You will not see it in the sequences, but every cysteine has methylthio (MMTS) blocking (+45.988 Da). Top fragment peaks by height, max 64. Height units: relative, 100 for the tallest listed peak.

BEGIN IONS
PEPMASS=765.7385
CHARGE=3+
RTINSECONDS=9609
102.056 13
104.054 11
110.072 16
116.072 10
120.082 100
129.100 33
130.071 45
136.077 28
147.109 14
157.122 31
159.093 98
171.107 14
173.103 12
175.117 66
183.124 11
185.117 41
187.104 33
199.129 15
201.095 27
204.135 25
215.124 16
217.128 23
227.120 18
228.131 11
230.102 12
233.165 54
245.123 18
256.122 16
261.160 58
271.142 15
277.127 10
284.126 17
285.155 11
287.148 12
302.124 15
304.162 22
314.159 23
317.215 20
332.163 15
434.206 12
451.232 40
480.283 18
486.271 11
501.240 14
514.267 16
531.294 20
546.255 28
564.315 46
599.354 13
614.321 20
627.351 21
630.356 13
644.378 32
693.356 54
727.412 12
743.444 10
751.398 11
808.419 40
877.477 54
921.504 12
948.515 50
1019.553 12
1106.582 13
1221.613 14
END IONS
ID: IFVGNLPFSVDSAALAELFER (very strong)
Mods: none
Matched intensity: 47%
Observed mass: 2294.194 Da
Assignments: 175.117 -> y1, 304.162 -> y2, 451.232 -> y3, 564.315 -> y4, 693.356 -> y5, 877.477 -> y7, 948.515 -> y8, 1019.553 -> y9, 1106.582 -> y10, 1221.613 -> y11, 261.160 -> b2, 531.294 -> b5, 644.378 -> b6, 434.206 -> y3-17, 514.267 -> b5-17, 627.351 -> b6-17, 233.165 -> a2, 271.142 -> VGN internal, 285.155 -> GNL internal, 332.163 -> PFS internal, 546.255 -> PFSVD internal, 102.056 -> immonium E, 120.082 -> immonium F

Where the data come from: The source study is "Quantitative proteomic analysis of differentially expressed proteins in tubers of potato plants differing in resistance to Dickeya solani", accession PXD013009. The origin of the sample is Solanum tuberosum. The study compares tuber proteomes of potato cultivars and diploid Solanum hybrid clones that are highly resistant or susceptible to the soft-rot bacterium Dickeya solani. Tubers were wounded and inoculated with bacteria, mock-inoculated with water, or left intact, and sampled 8 hours later for label-free proteomics. Sample details: material: tuber tissue. Digest: trypsin. Spectra were acquired on Q Exactive.